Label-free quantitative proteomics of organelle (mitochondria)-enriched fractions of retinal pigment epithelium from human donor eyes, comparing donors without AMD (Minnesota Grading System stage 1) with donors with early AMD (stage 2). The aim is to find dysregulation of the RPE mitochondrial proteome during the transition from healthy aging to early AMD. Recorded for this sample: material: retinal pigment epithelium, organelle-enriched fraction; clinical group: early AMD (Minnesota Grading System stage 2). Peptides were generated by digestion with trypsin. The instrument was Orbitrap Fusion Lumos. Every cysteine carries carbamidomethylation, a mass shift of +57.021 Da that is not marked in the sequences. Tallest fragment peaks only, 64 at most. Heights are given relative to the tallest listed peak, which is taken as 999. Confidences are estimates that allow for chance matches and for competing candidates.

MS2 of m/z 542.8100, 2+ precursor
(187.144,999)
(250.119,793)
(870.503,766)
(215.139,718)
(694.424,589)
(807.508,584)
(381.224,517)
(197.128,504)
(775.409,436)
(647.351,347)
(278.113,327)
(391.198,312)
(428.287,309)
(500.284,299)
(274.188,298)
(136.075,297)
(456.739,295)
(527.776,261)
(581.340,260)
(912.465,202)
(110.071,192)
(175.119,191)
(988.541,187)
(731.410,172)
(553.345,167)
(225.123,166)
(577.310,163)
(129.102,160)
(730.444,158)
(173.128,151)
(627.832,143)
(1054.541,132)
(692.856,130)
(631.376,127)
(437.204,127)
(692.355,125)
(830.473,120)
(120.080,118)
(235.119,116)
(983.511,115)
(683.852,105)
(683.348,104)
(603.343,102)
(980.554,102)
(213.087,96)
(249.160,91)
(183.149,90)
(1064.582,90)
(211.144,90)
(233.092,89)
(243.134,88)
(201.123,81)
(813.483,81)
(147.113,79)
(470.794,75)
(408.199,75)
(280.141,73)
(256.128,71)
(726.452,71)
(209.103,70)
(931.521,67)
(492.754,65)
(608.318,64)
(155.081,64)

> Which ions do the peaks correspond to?
imm(H) 110.071
y1-H2O 129.102
imm(Y) 136.075
y1 147.113
a2 250.119
b2 278.113
y3 381.224
b3 391.198
y5 581.340
y6 694.424
y7 807.508

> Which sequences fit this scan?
{"NYLLSLPHK": "very strong, 99%"}
Probable co-eluting peptide: ELETVAAHQFPEVR, 3+, precursor 542.61. Ions: y1 175.119, b2 243.134, y2 274.188, y4 500.284, y5 647.351, y6 775.409, y7 912.465, y8 983.511, y9 1054.541